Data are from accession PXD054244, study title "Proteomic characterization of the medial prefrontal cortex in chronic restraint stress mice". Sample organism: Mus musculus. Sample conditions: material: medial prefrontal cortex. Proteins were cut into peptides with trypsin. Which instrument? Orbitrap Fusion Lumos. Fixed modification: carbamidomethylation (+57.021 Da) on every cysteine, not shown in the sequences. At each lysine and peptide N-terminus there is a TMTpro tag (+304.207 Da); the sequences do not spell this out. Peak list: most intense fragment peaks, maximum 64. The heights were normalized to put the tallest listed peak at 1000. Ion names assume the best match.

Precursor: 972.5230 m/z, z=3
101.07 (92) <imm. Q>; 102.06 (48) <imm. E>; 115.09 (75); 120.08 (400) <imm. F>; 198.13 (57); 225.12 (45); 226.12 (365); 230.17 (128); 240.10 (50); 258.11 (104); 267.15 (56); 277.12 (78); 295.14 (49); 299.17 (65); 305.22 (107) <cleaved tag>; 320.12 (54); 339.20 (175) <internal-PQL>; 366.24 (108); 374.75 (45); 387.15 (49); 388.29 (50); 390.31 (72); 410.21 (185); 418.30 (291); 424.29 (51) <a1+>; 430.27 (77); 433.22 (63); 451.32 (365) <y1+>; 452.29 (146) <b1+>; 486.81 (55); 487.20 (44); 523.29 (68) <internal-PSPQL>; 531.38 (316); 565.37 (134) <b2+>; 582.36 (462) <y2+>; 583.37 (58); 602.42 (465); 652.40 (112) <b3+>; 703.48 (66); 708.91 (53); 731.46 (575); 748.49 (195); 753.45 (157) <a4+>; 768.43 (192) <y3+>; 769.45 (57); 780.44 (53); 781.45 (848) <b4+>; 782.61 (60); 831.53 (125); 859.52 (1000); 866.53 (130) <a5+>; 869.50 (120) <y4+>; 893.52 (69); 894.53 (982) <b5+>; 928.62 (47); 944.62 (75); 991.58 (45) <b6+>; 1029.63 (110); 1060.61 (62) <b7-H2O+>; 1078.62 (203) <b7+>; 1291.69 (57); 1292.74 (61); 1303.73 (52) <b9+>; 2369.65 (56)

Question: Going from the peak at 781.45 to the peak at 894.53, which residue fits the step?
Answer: The match is leucine or isoleucine (L/I): gap 113.08, residue mass 113.08.

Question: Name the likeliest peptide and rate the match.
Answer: FLSEIPSPQLLQEEMTWMK (prob. 99%)

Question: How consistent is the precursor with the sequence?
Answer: +0.1 ppm, based on a calculated m/z of 972.5229.

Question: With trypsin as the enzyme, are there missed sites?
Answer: None.

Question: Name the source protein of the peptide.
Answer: Ethanolamine kinase 1 (Etnk1, Q9D4V0), residues 187 to 205.

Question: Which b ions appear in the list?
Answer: b1, b2, b3, b4, b5, b6, b7 and b9.